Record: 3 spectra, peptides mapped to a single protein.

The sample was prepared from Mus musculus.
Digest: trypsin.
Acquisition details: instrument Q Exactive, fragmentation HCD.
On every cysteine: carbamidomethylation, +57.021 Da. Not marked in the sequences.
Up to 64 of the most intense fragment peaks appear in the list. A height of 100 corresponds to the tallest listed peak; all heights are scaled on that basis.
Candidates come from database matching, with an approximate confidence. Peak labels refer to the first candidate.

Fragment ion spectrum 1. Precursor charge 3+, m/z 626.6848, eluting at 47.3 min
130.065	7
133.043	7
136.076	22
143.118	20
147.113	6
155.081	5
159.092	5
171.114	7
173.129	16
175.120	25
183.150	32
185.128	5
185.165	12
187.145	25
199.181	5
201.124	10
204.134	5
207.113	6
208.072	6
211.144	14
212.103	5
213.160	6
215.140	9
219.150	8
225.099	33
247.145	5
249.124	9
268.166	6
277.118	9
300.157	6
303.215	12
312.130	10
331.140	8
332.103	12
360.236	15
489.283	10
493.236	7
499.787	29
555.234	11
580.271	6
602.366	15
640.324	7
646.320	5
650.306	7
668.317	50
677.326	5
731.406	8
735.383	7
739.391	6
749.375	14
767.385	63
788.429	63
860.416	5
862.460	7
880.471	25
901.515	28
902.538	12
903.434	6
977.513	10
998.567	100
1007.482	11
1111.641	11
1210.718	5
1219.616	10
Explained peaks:
175.120  y1 +R
303.215  y2 +K
360.236  y3 +G
489.283  y4 +E
602.366  y5 +L
731.406  y6 +E
788.429  y7 +G
901.515  y8 +L
998.567  y9 +P
499.787  y9(2+)
1111.641  y10 +L
1210.718  y11 +V
225.099  b2 +SH
312.130  b3 +S
555.234  b5 +WG
668.317  b6 +I
767.385  b7 +V
880.471  b8 +L
650.306  b6-H2O
749.375  b7-H2O
862.460  b8-H2O
640.324  a6
739.391  a7
143.118  int(GI-CO)
171.114  int(GI)
183.150  int(LP-CO)
185.165  int(IV-CO)
211.144  int(LP)
213.160  int(IV)
268.166  int(PLG)
300.157  int(LGE)
331.140  int(SWG)
159.092  W immonium
Best match: SHSWGIVLPLGELEGKR
Match probability: 0.99
Alternatives: none

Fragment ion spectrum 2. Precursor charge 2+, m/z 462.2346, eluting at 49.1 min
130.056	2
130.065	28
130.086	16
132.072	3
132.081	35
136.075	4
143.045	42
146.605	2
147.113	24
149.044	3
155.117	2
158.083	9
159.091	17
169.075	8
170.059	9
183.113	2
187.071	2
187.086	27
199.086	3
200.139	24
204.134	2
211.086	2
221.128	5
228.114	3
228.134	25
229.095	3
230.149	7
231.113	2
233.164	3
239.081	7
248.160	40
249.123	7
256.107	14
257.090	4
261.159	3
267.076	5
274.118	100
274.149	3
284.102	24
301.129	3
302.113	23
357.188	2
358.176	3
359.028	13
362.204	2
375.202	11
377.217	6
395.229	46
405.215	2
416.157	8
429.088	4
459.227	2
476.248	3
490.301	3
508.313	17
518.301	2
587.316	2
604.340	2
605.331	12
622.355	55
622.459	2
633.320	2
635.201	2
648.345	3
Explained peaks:
147.113  y1 +K
248.160  y2 +T
395.229  y3 +F
508.313  y4 +I
622.355  y5 +N
302.113  b2 +DW
416.157  b3 +N
130.086  y1-NH3
230.149  y2-H2O
377.217  y3-H2O
490.301  y4-H2O
604.340  y5-H2O
605.331  y5-NH3
284.102  b2-H2O
274.118  a2
200.139  int(NI-CO)
221.128  int(FT-CO)
228.134  int(NI)
231.113  int(FT-H2O)
233.164  int(IF-CO)
249.123  int(FT)
261.159  int(IF)
301.129  int(WN)
362.204  int(IFT)
375.202  int(NIF)
476.248  int(NIFT)
159.091  W immonium
Best match: DWNIFTK
Match probability: 0.99
Alternatives: none

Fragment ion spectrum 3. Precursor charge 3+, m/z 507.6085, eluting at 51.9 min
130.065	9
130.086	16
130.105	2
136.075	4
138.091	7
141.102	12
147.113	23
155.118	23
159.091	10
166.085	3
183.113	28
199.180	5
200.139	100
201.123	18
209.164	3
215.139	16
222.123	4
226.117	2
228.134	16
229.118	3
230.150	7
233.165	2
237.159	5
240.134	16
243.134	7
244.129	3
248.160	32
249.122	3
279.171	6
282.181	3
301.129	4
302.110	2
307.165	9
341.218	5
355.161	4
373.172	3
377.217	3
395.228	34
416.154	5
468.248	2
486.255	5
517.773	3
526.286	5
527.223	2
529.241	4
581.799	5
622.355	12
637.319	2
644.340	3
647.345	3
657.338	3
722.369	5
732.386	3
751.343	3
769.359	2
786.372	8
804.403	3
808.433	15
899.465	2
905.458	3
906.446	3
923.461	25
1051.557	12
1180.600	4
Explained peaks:
147.113  y1 +K
248.160  y2 +T
395.228  y3 +F
622.355  y5 +NI
808.433  y6 +W
923.461  y7 +D
1051.557  y8 +K
526.286  y8(2+)
1180.600  y9 +E
647.345  y10(2+) +L
228.134  b2 +NL
341.218  b3 +L
899.465  b7
130.086  y1-NH3
230.150  y2-H2O
377.217  y3-H2O
905.458  y7-H2O
517.773  y8-NH3(2+)
581.799  y9-H2O(2+)
200.139  a2
215.139  int(LE-CO)
243.134  int(LE)
244.129  int(KD)
249.122  int(FT)
301.129  int(WN)
355.161  int(EKD-H2O)
373.172  int(EKD)
416.154  int(DWN)
486.255  int(LEKD)
529.241  int(DWNI)
159.091  W immonium
Best match: NLLEKDWNIFTK
Match probability: 0.99
Alternatives: none

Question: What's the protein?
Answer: Macrophage colony-stimulating factor 1 (Csf1, P07141).

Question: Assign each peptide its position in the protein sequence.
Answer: NLLEKDWNIFTK (158-169), DWNIFTK (163-169), SHSWGIVLPLGELEGKR (425-441).

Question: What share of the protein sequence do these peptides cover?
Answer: They account for 29 of the protein's 552 residues (5%).